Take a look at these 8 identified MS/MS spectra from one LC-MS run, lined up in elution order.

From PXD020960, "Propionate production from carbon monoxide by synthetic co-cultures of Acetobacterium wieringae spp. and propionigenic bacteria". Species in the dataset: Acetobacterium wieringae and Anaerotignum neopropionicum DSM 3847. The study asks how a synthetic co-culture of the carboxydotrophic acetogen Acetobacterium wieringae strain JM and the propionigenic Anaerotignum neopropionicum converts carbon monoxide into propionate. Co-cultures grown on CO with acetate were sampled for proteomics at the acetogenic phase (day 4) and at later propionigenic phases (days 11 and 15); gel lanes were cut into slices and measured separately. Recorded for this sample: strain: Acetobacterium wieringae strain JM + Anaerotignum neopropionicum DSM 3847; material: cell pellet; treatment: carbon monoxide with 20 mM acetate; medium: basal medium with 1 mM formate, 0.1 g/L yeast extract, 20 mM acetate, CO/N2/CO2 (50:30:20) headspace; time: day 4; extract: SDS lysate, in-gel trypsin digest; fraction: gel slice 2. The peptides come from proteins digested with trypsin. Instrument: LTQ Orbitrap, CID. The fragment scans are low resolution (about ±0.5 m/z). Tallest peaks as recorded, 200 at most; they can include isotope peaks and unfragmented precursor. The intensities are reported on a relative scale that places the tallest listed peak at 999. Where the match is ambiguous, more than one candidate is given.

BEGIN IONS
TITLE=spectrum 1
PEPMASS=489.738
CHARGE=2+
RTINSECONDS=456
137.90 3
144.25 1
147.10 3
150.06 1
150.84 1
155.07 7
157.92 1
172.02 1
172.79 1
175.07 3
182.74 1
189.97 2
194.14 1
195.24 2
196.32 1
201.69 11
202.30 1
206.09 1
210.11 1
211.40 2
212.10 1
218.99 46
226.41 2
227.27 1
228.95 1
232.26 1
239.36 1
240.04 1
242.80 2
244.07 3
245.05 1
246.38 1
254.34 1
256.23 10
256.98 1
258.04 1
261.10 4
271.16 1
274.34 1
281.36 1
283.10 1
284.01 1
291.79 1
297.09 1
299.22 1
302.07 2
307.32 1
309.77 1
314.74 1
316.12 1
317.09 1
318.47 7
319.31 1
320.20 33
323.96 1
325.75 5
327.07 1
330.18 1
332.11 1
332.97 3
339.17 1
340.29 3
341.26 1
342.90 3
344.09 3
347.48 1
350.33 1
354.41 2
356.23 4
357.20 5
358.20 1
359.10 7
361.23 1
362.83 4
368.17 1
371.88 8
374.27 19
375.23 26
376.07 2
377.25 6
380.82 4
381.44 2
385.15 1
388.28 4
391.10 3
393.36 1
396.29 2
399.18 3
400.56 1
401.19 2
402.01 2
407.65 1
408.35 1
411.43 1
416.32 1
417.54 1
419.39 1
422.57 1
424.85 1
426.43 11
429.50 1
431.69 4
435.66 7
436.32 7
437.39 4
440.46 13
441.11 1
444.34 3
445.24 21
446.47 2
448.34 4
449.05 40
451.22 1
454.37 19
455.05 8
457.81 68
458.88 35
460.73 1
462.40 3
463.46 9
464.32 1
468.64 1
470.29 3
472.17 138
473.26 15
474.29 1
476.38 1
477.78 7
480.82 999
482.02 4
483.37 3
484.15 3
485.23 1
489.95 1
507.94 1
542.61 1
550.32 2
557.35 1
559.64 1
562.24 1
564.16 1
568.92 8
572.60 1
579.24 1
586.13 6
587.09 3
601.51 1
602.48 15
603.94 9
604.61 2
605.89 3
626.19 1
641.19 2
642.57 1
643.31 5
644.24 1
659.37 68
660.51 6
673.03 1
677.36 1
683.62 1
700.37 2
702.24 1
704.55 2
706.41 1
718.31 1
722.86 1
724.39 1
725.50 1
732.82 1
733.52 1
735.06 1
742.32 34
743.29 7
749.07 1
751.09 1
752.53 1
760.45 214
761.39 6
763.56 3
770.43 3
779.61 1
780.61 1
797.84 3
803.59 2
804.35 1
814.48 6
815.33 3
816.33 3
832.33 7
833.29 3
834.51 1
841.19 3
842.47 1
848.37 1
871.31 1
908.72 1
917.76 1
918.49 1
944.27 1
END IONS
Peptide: AM(+15.99)TGINGGNK
How sure: secure
Mods: oxidation on M2
Matched intensity: 72%
Bond coverage: 3 of 9
Species: Acetobacterium wieringae
Neutral mass: 977.461 Da
Peak labels:
y4 375.23
y7 659.37
y8 760.45
b2 218.99
b3 320.20
y8-H2O 742.32
y9-H2O²⁺ 445.24
b5-H2O or y5-NH3 472.17
precursor-H2O²⁺ 480.82
y4+i 376.07
y7+i 660.51
y8-H2O+i 743.29
y8+i 761.39

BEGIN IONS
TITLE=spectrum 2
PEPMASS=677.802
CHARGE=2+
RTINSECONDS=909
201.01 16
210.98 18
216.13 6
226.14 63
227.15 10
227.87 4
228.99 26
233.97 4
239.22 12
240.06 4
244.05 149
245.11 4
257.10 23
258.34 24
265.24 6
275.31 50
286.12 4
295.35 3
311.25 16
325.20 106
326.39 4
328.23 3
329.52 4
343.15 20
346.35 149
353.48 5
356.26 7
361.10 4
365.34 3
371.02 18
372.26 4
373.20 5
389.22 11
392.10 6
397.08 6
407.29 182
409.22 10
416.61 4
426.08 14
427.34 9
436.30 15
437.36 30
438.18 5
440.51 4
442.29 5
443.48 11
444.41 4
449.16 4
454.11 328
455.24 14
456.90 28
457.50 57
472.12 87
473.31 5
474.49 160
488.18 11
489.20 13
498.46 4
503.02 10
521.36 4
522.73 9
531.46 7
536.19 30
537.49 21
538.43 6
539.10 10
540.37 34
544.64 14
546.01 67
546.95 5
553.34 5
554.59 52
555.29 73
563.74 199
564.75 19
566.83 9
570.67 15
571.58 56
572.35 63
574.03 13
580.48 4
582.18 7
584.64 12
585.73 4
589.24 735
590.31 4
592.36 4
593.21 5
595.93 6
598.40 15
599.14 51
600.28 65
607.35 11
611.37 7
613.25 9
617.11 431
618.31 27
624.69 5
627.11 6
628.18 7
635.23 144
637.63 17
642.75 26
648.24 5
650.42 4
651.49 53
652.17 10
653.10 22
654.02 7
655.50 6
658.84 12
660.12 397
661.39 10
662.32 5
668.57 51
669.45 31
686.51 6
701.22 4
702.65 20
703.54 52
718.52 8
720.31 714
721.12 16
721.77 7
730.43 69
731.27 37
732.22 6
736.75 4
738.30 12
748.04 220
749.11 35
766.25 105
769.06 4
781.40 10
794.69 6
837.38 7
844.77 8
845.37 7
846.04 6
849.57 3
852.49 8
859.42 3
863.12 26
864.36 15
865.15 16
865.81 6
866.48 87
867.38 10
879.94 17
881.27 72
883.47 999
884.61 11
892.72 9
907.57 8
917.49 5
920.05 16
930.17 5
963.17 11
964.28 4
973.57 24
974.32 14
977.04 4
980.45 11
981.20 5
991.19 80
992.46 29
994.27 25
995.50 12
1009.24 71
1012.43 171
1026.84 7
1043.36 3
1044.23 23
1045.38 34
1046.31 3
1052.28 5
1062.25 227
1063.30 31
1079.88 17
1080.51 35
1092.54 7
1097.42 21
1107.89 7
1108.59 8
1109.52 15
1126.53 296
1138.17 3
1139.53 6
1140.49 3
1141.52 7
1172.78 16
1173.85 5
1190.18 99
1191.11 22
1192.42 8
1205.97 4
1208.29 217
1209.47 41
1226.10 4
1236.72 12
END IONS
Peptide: EVNEYMDQAQK
How sure: secure
Mods: none
Matched intensity: 63%
Bond coverage: 9 of 10
Neutral mass: 1353.589 Da
Peak labels:
y2 275.31
y3 346.35
y4 474.49
y5 589.24
y6 720.31
y7 883.47
y8 1012.43
y9 1126.53
y9²⁺ 563.74
b2 228.99
b4 472.12
b5 635.23
b6 766.25
b7 881.27
b8 1009.24
b9 1080.51
b10 1208.29
y2-H2O 257.10
y5-NH3 572.35
y7-NH3 866.48
y8-H2O 994.27
b3-H2O 325.20
b4-H2O 454.11
b5-H2O 617.11
b8-H2O 991.19
b8-NH3 992.46
b9-H2O 1062.25
b4-H2O+i 455.24
b4+i 473.31
y5+i 590.31
y6+i 721.12
y7-NH3+i 867.38
y7+i 884.61
b10+i 1209.47

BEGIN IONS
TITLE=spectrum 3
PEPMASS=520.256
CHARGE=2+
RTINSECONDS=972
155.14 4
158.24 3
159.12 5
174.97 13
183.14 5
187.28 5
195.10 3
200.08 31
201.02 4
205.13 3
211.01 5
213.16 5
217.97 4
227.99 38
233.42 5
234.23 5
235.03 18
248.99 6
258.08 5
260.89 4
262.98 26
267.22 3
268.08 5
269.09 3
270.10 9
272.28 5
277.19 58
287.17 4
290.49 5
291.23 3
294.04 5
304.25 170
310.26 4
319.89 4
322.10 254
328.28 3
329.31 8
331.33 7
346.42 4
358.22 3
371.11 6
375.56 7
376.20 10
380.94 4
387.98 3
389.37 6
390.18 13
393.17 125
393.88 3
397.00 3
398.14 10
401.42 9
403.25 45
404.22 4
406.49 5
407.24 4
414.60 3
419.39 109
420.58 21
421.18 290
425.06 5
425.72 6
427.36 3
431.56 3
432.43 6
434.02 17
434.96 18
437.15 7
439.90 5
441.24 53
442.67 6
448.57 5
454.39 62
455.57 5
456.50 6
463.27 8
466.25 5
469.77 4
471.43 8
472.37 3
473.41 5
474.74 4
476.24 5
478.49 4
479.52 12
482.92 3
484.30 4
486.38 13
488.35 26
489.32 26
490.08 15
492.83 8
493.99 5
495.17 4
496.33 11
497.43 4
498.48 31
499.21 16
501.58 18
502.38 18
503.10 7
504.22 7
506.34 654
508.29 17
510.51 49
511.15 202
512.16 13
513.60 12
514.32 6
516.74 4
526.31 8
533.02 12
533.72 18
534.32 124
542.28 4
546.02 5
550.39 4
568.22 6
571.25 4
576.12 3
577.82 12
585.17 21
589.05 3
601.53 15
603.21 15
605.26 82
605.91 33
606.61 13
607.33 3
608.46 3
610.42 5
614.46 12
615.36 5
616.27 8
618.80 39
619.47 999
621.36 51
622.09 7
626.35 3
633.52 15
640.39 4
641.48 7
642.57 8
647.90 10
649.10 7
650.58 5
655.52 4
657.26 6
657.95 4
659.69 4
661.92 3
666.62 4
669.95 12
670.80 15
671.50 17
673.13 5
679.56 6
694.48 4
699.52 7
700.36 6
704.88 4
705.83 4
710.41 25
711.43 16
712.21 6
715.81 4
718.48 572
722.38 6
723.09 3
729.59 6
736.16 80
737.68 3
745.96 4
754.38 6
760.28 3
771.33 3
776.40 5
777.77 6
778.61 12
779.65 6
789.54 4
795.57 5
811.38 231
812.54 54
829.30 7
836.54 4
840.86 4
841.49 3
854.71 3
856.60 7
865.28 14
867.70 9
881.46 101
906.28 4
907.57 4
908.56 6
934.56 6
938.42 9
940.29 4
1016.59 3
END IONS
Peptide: TGYVISDER
How sure: secure
Mods: none
Matched intensity: 67%
Bond coverage: 6 of 8
Species: Acetobacterium wieringae
Neutral mass: 1038.497 Da
Peak labels:
y3 419.39
y4 506.34
y5 619.47
y6 718.48
y7 881.46
y7²⁺ 441.24
b3 322.10
b4 421.18
b5 534.32
b6 621.36
b7 736.16
y4-H2O 488.35
y4-NH3 489.32
b4-H2O 403.25
a4 393.17
y2 or b3-H2O 304.25
precursor-H2O²⁺ 511.15
b4-H2O+i 404.22
y3+i 420.58

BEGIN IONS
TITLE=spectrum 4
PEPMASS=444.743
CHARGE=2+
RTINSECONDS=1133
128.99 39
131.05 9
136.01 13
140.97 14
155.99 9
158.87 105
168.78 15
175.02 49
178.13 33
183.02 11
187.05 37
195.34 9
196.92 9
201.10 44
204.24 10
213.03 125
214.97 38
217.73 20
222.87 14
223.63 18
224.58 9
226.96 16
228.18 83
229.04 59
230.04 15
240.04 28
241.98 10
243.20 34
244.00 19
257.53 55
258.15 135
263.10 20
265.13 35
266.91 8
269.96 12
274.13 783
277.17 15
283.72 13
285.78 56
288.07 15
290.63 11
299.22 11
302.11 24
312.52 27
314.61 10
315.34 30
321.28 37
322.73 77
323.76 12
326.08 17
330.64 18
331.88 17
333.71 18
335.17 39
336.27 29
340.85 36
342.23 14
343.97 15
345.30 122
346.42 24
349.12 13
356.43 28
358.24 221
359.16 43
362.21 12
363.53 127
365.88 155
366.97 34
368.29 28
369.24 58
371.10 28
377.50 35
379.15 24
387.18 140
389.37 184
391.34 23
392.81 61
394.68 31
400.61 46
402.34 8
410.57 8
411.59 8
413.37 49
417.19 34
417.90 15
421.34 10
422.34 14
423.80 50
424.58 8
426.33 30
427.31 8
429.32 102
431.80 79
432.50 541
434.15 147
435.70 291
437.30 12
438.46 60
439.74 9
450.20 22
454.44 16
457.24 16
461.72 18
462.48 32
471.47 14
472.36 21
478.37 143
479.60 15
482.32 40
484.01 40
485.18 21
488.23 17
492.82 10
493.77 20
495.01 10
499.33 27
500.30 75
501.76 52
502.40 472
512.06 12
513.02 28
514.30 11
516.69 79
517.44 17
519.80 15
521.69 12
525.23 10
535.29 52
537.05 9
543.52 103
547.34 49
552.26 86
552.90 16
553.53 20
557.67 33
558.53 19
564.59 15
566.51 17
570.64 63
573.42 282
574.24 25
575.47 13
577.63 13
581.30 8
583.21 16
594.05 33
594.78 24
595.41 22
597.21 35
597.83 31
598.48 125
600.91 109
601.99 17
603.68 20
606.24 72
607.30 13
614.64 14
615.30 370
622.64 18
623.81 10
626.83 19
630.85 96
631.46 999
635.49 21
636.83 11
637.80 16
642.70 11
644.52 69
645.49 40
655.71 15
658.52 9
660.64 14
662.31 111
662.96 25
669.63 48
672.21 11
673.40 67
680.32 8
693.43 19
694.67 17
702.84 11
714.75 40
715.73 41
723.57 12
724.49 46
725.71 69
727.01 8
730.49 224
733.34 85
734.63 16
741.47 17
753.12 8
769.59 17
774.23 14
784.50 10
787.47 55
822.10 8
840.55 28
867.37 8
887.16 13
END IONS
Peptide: TGVEIDVR
How sure: secure
Mods: none
Matched intensity: 39%
Bond coverage: 7 of 7
Neutral mass: 887.471 Da
Peak labels:
y1 175.02
y2 274.13
y3 389.37
y4 502.40
y5 631.46
y6 730.49
y6²⁺ 365.88
y7 787.47
b2 158.87
b3 258.15
b4 387.18
b5 500.30
b6 615.30
b3-H2O 240.04
b4-H2O 369.24
b5-H2O 482.32
precursor-H2O²⁺ 435.70

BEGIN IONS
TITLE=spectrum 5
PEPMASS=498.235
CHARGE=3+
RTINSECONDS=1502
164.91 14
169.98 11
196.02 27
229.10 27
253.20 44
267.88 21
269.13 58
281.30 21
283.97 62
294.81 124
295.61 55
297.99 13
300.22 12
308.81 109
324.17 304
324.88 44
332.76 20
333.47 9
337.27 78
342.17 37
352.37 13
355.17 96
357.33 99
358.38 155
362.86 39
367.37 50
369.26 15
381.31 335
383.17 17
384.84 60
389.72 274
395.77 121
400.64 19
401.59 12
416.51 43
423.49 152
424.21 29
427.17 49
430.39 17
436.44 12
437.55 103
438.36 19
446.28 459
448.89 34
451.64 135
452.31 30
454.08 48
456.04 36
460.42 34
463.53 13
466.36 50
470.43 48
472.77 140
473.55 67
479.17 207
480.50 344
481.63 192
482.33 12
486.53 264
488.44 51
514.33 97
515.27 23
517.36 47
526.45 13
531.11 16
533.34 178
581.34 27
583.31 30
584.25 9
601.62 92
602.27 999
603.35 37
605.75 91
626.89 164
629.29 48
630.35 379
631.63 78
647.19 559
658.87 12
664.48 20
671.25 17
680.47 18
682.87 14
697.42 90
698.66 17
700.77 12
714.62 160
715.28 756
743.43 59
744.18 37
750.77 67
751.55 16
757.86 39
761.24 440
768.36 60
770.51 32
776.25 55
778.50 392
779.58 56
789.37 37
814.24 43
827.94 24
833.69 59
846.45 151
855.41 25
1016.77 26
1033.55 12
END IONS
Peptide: LSQMAAIMNENDR
How sure: secure
Mods: none
Matched intensity: 47%
Bond coverage: 5 of 12
Species: Acetobacterium wieringae
Neutral mass: 1491.683 Da
Peak labels:
y4 533.34
y5 647.19
y5²⁺ 324.17
y6 778.50
y6²⁺ 389.72
y7²⁺ 446.28
y9²⁺ 517.36
b4 460.42
b7 715.28
b7²⁺ 358.38
b8 846.45
b9²⁺ 480.50
y5-H2O 629.29
b5-NH3 514.33
b7-H2O 697.42
b6 or b11²⁺ 602.27
y6+i 779.58

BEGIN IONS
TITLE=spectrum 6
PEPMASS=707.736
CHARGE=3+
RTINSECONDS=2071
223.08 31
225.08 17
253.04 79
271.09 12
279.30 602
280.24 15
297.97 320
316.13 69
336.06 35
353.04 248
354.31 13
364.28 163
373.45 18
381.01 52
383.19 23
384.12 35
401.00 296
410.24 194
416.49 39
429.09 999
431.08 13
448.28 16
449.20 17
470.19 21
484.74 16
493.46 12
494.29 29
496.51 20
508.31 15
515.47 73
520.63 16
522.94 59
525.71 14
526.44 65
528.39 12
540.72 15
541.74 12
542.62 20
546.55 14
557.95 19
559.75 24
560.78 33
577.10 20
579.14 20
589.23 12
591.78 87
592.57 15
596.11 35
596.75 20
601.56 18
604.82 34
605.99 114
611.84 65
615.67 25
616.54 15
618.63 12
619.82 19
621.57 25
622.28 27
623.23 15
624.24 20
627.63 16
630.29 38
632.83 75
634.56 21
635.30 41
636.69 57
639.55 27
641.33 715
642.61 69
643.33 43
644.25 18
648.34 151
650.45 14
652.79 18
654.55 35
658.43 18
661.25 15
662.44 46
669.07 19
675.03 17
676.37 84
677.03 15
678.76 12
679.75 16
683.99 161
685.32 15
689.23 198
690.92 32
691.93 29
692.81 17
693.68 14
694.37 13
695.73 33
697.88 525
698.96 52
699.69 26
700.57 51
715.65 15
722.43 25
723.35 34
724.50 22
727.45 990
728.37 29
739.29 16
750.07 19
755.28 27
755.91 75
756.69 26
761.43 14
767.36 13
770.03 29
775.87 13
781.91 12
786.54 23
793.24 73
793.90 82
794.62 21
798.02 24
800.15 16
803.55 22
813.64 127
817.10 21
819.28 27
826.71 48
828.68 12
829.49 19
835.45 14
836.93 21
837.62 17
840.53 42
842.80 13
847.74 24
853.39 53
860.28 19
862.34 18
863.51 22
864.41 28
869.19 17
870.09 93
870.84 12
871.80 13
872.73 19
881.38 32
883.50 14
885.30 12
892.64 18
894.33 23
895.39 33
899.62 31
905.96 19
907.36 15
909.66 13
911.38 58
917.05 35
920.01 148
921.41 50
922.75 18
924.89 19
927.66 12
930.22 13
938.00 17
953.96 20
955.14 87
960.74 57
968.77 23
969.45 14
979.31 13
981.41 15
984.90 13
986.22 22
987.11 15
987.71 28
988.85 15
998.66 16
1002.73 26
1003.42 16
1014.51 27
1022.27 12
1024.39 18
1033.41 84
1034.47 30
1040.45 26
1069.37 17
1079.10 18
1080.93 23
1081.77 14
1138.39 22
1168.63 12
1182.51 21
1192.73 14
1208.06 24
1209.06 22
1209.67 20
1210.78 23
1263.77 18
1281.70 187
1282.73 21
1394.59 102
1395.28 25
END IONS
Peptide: VLAVLSDNRLEAIPDVPTAK
How sure: secure
Mods: none
Matched intensity: 32%
Bond coverage: 9 of 19
Species: Anaerotignum neopropionicum
Neutral mass: 2120.186 Da
Peak labels:
y6 630.29
y7 727.45
y7²⁺ 364.28
y8 840.53
y10 1040.45
y14²⁺ 770.03
y15²⁺ 813.64
y16²⁺ 870.09
y18²⁺ 955.14
b4 383.19
b11 1210.78
b11²⁺ 605.99
b12 1281.70
b12²⁺ 641.33
b13 1394.59
b13²⁺ 697.88
b13-H2O²⁺ or b13-NH3²⁺ 689.23
y7+i 728.37
b12+i 1282.73

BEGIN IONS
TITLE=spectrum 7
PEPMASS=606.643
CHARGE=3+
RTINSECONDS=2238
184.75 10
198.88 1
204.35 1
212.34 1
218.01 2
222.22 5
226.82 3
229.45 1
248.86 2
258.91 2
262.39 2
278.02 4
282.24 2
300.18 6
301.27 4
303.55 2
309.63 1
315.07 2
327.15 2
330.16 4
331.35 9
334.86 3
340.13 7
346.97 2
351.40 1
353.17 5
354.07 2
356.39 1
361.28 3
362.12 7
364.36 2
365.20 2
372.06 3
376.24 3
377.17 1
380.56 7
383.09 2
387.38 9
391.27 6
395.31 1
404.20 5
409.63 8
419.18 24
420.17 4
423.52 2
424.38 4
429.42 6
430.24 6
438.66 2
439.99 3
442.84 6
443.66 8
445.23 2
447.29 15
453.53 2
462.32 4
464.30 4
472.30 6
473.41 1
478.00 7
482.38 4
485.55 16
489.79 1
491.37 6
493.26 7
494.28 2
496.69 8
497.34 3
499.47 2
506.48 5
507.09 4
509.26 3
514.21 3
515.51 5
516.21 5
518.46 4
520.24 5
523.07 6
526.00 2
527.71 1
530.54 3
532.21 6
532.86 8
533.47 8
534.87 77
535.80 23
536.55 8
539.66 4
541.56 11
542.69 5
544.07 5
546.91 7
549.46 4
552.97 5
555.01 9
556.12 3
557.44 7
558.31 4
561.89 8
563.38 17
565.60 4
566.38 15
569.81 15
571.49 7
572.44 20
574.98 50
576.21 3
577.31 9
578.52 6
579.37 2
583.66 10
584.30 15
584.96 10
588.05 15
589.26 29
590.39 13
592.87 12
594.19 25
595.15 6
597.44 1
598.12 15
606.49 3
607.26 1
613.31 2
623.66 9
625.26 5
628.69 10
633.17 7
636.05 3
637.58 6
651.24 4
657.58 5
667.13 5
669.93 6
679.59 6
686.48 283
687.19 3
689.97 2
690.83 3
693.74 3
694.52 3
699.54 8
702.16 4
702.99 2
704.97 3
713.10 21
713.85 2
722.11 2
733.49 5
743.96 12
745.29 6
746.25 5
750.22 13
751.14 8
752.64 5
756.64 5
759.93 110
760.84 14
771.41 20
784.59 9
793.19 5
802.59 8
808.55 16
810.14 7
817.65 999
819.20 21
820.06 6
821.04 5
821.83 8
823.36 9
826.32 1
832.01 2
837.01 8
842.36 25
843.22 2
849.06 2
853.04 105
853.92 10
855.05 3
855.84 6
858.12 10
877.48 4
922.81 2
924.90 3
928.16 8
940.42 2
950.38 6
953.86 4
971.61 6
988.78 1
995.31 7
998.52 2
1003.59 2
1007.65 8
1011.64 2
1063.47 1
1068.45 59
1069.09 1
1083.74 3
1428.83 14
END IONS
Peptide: LADFFGVPEYSMSVKK
How sure: secure
Mods: none
Matched intensity: 60%
Bond coverage: 7 of 15
Neutral mass: 1816.907 Da
Peak labels:
y7 842.36
y9 1068.45
y9²⁺ 534.87
y12²⁺ 686.48
y13²⁺ 759.93
y14²⁺ 817.65
y15²⁺ 853.04
b5 594.19
a4 419.18
b5+i 595.15
y7+i 843.22

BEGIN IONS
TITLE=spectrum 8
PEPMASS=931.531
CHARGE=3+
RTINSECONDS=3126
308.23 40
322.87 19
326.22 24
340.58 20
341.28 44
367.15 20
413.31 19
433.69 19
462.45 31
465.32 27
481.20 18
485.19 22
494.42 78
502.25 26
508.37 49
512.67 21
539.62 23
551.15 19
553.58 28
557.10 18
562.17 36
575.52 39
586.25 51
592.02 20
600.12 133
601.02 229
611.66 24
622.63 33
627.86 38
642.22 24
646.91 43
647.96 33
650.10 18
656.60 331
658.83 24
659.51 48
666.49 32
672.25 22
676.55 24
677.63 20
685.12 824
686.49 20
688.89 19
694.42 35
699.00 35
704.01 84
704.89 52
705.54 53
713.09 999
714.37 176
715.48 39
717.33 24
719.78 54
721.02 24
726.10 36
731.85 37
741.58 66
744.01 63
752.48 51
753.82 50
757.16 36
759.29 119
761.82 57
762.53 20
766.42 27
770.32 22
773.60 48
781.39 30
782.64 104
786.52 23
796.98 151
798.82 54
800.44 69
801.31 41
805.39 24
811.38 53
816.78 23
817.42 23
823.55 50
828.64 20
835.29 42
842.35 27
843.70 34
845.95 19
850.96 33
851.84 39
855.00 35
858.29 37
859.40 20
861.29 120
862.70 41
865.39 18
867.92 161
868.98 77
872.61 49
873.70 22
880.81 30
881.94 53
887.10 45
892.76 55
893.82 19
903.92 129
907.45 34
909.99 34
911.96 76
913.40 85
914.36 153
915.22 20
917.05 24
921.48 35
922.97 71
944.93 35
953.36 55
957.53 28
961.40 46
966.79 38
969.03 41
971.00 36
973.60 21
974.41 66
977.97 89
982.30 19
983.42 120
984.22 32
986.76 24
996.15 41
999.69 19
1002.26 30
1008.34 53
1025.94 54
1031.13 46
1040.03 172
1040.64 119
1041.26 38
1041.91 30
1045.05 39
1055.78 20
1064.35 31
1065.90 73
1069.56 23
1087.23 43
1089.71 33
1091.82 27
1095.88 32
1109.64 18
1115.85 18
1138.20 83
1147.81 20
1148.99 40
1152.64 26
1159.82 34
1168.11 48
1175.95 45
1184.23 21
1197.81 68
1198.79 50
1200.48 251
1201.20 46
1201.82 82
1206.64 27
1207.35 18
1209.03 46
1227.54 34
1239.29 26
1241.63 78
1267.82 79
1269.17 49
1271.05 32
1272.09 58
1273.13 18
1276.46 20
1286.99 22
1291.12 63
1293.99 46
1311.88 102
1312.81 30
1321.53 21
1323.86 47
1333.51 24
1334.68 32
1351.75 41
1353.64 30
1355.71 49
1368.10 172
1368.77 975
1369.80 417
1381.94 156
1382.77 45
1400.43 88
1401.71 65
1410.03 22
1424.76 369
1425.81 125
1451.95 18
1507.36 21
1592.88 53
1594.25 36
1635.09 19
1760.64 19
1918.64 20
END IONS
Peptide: LIARPDIISFAGGLPAPELFPVEELK
How sure: probable
Mods: none
Matched intensity: 43%
Bond coverage: 8 of 25
Species: Anaerotignum neopropionicum
Neutral mass: 2791.571 Da
Peak labels:
y6 714.37
y7 861.29
y8 974.41
y10 1200.48
y10²⁺ 601.02
y12 1368.77
y12²⁺ 685.12
b6 666.49
b13 1311.88
b13²⁺ 656.60
b14 1424.76
b14²⁺ 713.09
b16 1592.88
b16²⁺ 796.98
b20²⁺ 1040.03
b22²⁺ 1138.20
b14-H2O²⁺ 704.01
y6+i 715.48
b13+i 1312.81
y12+i 1369.80
b14+i 1425.81